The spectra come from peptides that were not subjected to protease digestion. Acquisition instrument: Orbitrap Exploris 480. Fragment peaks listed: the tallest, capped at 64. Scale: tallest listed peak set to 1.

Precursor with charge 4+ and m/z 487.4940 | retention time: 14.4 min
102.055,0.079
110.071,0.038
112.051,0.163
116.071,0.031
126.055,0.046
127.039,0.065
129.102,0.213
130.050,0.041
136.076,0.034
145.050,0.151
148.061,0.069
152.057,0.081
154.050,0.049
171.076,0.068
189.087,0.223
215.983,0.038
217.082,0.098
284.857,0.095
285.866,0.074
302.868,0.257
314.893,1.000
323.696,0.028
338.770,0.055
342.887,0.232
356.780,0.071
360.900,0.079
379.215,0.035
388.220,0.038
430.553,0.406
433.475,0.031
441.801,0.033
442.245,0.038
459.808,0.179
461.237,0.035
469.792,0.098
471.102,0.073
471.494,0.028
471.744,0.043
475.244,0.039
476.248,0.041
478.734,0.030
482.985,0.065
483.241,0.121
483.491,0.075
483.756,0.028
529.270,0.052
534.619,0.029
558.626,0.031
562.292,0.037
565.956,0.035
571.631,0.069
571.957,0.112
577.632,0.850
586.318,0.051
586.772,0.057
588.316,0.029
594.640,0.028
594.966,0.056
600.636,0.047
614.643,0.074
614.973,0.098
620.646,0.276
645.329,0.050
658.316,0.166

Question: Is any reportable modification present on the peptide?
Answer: No.

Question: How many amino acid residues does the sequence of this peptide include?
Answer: 16 residues.

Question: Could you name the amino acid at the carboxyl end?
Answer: Glutamate (E)

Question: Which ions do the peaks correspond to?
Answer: 577.632 is y14^3; 430.553 is y10^3; 620.646 is y15^3; 189.087 is a2; 658.316 is b6; 483.241 is precursor-NH3^4; 217.082 is b2; 102.055 is imm(E); 483.491 is precursor-NH3^4 iso1; 148.061 is y1; 482.985 is precursor-H2O^4; 586.772 is b10^2; 645.329 is y10^2; 600.636 is b15^3; 130.050 is y1-H2O; 388.220 is y6^2; 379.215 is y6-H2O^2; 558.626 is y13^3; 433.475 is y14^4; 323.696 is y5^2

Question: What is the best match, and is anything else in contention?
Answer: {"SEGIRDDRNEEKRITE": 0.99}